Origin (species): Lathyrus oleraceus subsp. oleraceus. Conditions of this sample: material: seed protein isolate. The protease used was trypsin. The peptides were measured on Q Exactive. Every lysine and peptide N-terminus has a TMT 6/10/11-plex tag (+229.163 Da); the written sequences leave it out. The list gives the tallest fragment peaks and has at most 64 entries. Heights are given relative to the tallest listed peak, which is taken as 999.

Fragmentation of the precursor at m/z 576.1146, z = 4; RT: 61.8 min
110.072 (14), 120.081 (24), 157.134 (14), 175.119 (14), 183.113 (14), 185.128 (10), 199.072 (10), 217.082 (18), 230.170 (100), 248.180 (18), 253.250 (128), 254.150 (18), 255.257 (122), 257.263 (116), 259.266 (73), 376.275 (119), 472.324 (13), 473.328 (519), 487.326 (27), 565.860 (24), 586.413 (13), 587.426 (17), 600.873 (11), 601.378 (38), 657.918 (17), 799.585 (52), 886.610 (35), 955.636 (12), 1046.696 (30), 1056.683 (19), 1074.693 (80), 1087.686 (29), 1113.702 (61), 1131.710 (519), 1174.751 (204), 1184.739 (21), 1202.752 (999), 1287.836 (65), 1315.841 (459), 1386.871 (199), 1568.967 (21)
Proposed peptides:
1. KIVSSTGALALSEIPK, probability 99%
Modified residues: only the fixed ones | Formula: C96[13C]12H188N21[15N]3O29 | Monoisotopic mass: 2300.4288 Da | Precursor error: +0.2 ppm | Matched intensity: 84% | Protein match: Dihydrolipoyl dehydrogenase, mitochondrial (LPD, P31023) | Position in protein: 194-209 | Protein's organism: Pisum sativum | Order not shown by the fragments: I2-V3, L11-E13
Peaks accounted for:
- 376.28: y1 +K
- 473.33: y2 +P
- 586.41: y3 +I
- 587.43: b1 +K
- 799.59: b3 +IV
- 886.61: b4 +S
- 487.33: b5²⁺ +S
- 1074.69: b6 +T
- 1131.71: b7 +G
- 1202.75: b8 +A
- 1315.84: b9 +L
- 1386.87: b10 +A
- 955.64: b5-H2O
- 1056.68: b6-H2O
- 1113.70: b7-H2O
- 1184.74: b8-H2O
- 1568.97: b12-H2O
- 1046.70: a6
- 1174.75: a8
- 1287.84: a9
- 157.13: int AL-CO
- 185.13: int AL
- 199.07: int SE-H2O
- 217.08: int SE
- 230.17: whole tag